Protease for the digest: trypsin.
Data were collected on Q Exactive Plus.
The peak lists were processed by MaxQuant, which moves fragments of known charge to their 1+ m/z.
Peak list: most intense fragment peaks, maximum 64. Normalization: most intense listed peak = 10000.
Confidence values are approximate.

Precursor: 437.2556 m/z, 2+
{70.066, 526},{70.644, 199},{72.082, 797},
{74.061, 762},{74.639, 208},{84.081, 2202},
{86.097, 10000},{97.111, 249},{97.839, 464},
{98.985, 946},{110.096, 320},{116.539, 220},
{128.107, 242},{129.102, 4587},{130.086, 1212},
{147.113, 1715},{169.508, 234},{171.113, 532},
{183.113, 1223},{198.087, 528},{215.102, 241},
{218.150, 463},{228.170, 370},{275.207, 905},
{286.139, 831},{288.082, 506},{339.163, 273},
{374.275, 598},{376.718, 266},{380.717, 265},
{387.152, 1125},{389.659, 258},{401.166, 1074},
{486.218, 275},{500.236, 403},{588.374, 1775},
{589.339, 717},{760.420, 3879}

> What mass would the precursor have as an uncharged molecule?
That works out to 872.497 Da: (m/z − 1.00728) × 2.

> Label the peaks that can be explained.
| m/z | ion |
|---|---|
| 72.082 | immonium V |
| 84.081 | immonium K-NH3 |
| 86.097 | immonium L/I |
| 129.102 | y(1)-H2O |
| 130.086 | y(1)-NH3 |
| 147.113 | y(1) |
| 215.102 | internal-DV |
| 228.170 | internal-VK |
| 275.207 | y(2) |
| 286.139 | b(2) |
| 288.082 | internal-D(+57.02)D |
| 374.275 | y(3) |
| 380.717 | y(6)++ |
| 387.152 | internal-D(+57.02)DV |
| 401.166 | b(3) |
| 486.218 | internal-D(+57.02)DVV |
| 500.236 | b(4) |
| 588.374 | y(5) |
| 760.420 | y(6) |

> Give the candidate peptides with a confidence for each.
LD(+57.02)DVVKK (fairly high)

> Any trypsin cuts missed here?
1: after K6.

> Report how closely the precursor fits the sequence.
Since the calculated m/z is 437.2556, the error works out to -0.1 ppm.